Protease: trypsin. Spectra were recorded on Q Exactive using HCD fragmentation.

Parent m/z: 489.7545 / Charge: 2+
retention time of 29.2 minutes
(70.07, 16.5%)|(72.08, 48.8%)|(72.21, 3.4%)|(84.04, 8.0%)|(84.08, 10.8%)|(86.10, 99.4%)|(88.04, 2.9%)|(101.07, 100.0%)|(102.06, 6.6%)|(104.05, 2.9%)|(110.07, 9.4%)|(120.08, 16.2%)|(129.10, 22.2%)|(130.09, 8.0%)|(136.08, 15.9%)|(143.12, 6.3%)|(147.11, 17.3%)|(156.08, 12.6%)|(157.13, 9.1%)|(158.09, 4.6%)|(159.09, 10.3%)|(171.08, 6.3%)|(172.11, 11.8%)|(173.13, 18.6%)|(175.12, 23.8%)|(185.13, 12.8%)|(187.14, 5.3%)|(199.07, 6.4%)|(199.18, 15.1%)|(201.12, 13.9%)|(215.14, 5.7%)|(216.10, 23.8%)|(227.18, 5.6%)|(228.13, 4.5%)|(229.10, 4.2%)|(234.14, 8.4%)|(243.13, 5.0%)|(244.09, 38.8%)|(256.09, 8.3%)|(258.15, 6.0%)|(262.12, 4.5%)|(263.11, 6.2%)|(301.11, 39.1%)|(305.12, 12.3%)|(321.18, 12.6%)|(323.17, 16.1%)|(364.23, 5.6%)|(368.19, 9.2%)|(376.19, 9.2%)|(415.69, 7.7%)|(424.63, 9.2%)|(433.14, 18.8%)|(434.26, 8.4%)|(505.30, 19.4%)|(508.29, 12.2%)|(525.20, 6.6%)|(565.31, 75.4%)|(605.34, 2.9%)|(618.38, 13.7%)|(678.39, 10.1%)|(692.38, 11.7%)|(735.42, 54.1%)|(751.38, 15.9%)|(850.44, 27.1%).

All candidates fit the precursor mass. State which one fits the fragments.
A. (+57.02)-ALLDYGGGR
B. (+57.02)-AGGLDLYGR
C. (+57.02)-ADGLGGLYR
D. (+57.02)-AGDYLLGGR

Best fit: C

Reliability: fairly confident
Fragment assignments:
imm L/I: 86.10
imm D: 88.04
a1: 101.07
imm Y: 136.08
y1-NH3: 158.09
y1: 175.12
a2: 216.10
GLG internal: 228.13
b2: 244.09
b3: 301.11
y4: 508.29
y5: 565.31
y6: 678.39
y7: 735.42
y8: 850.44